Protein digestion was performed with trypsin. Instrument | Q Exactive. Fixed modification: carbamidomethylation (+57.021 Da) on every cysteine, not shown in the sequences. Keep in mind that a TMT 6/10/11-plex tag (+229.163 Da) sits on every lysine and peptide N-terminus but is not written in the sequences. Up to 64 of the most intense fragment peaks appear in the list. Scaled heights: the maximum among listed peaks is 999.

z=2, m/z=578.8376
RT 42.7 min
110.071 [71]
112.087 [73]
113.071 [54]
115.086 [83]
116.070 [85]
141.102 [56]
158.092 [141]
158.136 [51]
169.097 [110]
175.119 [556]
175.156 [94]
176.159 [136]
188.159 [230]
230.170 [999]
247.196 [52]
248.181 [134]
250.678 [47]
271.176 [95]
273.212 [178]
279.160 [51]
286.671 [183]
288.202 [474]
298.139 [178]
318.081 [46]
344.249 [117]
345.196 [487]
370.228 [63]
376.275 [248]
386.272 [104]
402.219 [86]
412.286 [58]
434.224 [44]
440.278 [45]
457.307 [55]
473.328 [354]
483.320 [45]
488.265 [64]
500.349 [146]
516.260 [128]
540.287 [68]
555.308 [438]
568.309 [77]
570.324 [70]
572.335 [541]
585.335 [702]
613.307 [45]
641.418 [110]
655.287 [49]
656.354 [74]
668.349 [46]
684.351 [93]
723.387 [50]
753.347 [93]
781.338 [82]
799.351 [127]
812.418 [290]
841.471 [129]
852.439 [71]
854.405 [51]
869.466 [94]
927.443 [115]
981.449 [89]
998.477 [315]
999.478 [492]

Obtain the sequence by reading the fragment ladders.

A precursor at m/z 578.8376 with charge 2+ means a neutral mass of 1155.661 Da.

y ions read from the C-terminal end; the starting point is water plus a proton (19.018):
y1 175.119: +156.101 = R
y2 288.202: +113.083 = L/I
y(n) 585.335: +297.133 = a gap (residues unknown)
The last y ion falls 571.33 short of MH+, which corresponds to a mass that would fit R + W, after taking off the terminal +229.16

b ions: N-terminus first, starting mass one proton (1.007):
b1 386.272: +385.265 = R with the terminal +229.16
b2 457.307: +71.035 = A
b3 572.335: +115.028 = D
b(n) 869.466: +297.131 = a gap (residues unknown)
From the last b ion to the whole peptide (MH+ - H2O): 269.19 = a mass that would fit L/I + R

Reading, N- to C-terminus: RAD[gap 297.131]LR (unresolved stretches are given as masses). L stands for leucine or isoleucine, which have the same mass.

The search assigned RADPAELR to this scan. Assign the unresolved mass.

Gap 297.131 -> PAE (297.132)
Calculated mass 1155.656 Da; observed 1155.661 Da.

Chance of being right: 0.95
Assignments:
immonium R-17 112.087
y1-17 158.092
y1 175.119
whole tag 230.170
y2-17 271.176
y2 288.202
int. PAE 298.139
b1 386.272
b2-17 440.278
b2 457.307
b3-17 555.308
y5-17 568.309
parent-17^2 570.324
b3 572.335
y5 585.335
a6 841.471
b6-17 852.439
b6 869.466